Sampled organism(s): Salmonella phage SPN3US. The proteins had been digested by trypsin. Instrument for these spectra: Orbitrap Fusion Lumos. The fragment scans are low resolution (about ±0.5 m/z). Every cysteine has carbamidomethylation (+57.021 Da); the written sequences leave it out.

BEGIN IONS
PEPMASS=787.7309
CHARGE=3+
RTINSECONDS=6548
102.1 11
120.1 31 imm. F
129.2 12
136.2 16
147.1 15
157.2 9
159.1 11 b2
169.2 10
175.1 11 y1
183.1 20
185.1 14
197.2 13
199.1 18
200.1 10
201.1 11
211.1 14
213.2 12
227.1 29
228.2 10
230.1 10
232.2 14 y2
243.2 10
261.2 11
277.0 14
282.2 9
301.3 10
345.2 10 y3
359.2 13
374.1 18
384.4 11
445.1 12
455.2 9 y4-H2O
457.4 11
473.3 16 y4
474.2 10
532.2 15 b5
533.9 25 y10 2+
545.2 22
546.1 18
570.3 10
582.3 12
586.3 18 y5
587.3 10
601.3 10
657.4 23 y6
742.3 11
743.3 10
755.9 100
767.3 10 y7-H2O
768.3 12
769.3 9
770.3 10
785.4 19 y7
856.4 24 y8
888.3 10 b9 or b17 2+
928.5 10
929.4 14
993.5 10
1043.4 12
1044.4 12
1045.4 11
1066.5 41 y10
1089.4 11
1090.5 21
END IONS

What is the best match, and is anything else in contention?
ASEDEVSAVFEMPLAQALQLGR, probability 99%